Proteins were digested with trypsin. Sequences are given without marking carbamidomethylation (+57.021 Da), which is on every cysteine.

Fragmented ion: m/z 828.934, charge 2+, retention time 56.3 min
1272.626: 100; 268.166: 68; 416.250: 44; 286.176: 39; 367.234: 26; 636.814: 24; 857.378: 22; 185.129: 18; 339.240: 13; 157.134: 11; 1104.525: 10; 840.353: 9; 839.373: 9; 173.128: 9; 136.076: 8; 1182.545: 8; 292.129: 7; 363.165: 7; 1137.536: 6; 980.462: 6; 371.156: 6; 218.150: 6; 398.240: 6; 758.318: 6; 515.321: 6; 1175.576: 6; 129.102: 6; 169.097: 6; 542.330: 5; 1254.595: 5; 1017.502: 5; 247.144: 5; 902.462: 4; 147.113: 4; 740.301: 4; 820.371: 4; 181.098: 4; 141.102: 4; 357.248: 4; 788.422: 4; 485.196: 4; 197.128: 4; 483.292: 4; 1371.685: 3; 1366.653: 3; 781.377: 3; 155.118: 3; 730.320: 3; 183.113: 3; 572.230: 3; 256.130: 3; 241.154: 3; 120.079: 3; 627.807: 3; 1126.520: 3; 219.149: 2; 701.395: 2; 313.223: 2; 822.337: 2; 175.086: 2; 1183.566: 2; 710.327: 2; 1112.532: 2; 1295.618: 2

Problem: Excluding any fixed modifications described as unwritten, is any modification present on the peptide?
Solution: No modifications to list.

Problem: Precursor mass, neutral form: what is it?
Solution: The m/z less the proton mass (1.00728), all multiplied by 2, is 1655.853 Da.

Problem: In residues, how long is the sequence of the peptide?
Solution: The peptide has 16 residues.

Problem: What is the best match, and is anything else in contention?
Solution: ALTVPASDNSWVPTAK (prob. 0.99)

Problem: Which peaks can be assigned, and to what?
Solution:
y1-H2O	129.102
internal PA-CO	141.102
y1	147.113
a2	157.134
internal PA	169.097
b2	185.129
internal VP	197.128
y2	218.150
internal PAS	256.130
b3-H2O	268.166
b3	286.176
b4-H2O	367.234
internal PASD	371.156
y4-H2O	398.240
y4	416.250
internal PASDN	485.196
y5	515.321
internal PASDNS	572.230
y12-H2O(2+)	627.807
y12(2+)	636.814
y6	701.395
y7	788.422
y8	902.462
y9	1017.502
y10	1104.525
y11	1175.576
y12-H2O	1254.595
y12	1272.626
y13	1371.685

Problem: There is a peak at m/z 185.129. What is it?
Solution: That's b2 at m/z 185.129, in other words the first 2 residues (AL), charge 1+.

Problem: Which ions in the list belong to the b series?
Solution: b2 and b3.

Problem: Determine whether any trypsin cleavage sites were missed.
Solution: Missed sites: 0.